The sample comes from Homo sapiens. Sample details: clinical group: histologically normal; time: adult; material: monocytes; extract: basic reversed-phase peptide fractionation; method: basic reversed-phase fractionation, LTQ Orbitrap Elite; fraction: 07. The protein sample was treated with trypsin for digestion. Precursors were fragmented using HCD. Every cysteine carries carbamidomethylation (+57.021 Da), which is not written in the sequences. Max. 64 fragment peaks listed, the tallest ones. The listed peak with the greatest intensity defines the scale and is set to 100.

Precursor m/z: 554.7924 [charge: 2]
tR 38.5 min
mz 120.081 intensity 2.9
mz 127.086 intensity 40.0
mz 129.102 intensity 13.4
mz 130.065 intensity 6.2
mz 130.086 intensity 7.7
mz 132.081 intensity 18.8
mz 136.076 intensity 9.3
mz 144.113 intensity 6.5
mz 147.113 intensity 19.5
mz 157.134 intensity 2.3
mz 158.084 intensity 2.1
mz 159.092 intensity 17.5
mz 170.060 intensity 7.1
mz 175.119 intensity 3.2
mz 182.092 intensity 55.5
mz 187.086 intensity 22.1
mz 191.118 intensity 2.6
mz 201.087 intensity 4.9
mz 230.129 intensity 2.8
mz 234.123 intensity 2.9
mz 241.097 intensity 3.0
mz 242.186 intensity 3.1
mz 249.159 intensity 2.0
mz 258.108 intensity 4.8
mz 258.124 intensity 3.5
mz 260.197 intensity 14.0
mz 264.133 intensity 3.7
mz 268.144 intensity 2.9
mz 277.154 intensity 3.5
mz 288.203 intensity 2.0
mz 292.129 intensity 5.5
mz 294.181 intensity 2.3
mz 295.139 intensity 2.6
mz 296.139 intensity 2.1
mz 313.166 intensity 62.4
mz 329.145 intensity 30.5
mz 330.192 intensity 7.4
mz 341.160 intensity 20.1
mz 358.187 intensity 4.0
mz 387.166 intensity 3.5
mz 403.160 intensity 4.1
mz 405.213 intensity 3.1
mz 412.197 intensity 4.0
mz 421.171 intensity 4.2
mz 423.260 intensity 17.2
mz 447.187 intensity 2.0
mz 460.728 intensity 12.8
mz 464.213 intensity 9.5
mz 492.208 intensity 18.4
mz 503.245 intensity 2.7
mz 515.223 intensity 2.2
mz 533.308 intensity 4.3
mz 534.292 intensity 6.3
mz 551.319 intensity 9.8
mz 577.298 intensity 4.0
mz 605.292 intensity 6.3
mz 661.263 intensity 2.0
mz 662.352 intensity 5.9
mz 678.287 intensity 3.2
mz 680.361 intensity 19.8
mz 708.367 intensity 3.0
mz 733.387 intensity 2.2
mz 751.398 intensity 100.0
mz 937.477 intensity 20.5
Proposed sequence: (carb)-KWAEQYLK, probability 95%
Modifications: carbamylation on the N-terminus | Calculated mass: 1107.5713 Da | Intensity explained: 60% | From protein: Endoplasmic reticulum resident protein 29 (ERP29, P30040) | Species: Homo sapiens | Residues the ladder does not order: none
Ion assignments: 147.113 is y1 +K | 260.197 is y2 +L | 423.260 is y3 +Y | 551.319 is y4 +Q | 680.361 is y5 +E | 751.398 is y6 +A | 937.477 is y7 +W | 358.187 is b2 +(carb)-KW | 129.102 is y1-H2O | 130.086 is y1-NH3 | 242.186 is y2-H2O | 533.308 is y4-H2O | 534.292 is y4-NH3 | 662.352 is y5-H2O | 733.387 is y6-H2O | 460.728 is y7-NH3^2 | 341.160 is b2-NH3 | 412.197 is b3-NH3 | 144.113 is a1 | 330.192 is a2 | 201.087 is internal AE | 230.129 is internal WA-CO | 249.159 is internal YL-CO | 258.108 is internal EQ | 258.124 is internal WA | 264.133 is internal QY-CO | 277.154 is internal YL | 292.129 is internal QY | 329.145 is internal AEQ | 387.166 is internal WAE | 403.160 is internal EQY-H2O | 405.213 is internal QYL | 421.171 is internal EQY | 492.208 is internal AEQY | 515.223 is internal WAEQ | 136.076 is Y immonium | 159.092 is W immonium